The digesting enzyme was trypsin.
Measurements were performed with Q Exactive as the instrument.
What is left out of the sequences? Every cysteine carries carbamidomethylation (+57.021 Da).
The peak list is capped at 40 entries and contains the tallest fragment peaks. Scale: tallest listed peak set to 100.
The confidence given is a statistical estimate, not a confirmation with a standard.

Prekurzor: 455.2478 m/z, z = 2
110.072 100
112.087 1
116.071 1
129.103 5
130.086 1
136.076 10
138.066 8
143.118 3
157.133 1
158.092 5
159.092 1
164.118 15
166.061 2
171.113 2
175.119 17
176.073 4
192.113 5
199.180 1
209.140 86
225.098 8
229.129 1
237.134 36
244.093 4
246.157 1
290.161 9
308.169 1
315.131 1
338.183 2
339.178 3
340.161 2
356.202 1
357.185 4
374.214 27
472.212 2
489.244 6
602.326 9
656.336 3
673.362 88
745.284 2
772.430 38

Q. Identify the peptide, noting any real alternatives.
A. HVALDQAR, probability 0.99

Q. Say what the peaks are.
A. 110.072 = immonium H | 112.087 = immonium R-NH3 | 143.118 = int. VA-CO | 158.092 = y1-NH3+ | 171.113 = int. VA | 175.119 = y1+ | 209.140 = a2+ | 229.129 = y2-NH3+ | 237.134 = b2+ | 244.093 = int. DQ | 246.157 = y2+ | 290.161 = b3-H2O+ | 308.169 = b3+ | 315.131 = int. DQA | 356.202 = y3-H2O+ | 357.185 = y3-NH3+ | 374.214 = y3+ | 472.212 = y4-NH3+ | 489.244 = y4+ | 602.326 = y5+ | 656.336 = y6-NH3+ | 673.362 = y6+ | 772.430 = y7+